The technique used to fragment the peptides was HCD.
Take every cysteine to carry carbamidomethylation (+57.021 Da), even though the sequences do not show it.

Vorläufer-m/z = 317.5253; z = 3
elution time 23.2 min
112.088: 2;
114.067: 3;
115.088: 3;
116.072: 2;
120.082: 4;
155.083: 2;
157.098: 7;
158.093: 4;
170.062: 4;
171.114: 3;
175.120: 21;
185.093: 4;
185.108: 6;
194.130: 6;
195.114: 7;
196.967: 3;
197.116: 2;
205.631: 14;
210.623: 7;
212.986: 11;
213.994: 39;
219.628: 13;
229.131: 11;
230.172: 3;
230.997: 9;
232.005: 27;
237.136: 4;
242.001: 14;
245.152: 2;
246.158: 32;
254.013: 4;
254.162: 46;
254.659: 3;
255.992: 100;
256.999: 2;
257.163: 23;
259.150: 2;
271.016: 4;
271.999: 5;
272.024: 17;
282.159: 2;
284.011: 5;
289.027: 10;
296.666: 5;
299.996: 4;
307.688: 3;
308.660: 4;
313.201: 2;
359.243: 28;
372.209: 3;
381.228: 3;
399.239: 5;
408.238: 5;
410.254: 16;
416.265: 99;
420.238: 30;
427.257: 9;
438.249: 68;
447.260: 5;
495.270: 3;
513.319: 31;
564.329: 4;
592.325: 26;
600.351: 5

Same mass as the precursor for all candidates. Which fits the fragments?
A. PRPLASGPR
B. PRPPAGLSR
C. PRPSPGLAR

(C)
A count of matched b and y ions gives 4 for A, 4 for B and 13 for C.

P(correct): 0.99
Identified fragments: 112.088 (immonium R-NH3) | 155.083 (int(PG)) | 157.098 (int(PS-CO)) | 158.093 (y1-NH3) | 171.114 (int(GL)) | 175.120 (y1) | 185.093 (int(PS)) | 210.623 (b4-H2O++) | 219.628 (b4++) | 229.131 (y2-NH3) | 237.136 (b2-NH3) | 246.158 (y2) | 254.162 (b2) | 257.163 (y5++) | 259.150 (b5-H2O++) | 296.666 (b6++) | 359.243 (y3) | 399.239 (y4-NH3) | 410.254 (a4) | 416.265 (y4) | 420.238 (b4-H2O) | 427.257 (y8++) | 438.249 (b4) | 513.319 (y5) | 564.329 (a6) | 592.325 (b6) | 600.351 (y6)